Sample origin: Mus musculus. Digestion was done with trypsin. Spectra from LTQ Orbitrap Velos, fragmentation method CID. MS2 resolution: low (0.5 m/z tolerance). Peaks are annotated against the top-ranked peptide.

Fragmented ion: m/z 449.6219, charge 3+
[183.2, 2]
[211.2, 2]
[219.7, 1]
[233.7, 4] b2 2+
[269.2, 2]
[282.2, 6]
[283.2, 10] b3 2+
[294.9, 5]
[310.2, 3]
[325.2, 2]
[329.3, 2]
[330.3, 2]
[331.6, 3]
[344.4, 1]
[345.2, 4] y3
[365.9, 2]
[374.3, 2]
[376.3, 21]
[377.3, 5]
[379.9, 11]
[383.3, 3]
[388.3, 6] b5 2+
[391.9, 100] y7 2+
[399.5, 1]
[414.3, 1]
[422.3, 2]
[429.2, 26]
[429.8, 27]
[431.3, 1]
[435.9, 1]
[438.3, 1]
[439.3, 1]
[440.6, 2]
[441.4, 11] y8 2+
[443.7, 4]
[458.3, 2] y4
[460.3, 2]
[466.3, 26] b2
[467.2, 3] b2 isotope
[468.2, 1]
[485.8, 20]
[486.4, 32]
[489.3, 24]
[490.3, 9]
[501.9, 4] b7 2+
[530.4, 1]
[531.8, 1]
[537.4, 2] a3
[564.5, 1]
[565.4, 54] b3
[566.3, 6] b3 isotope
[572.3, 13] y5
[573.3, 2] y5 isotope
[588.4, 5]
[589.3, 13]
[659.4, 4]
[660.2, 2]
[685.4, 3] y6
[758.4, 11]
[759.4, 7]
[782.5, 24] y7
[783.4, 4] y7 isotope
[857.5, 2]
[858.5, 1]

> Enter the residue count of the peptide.
10 residues in total.

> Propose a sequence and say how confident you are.
- (tmt)-VHVPLNLGIR (firm, 99%)

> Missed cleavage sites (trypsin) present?
Missed cleavages: none.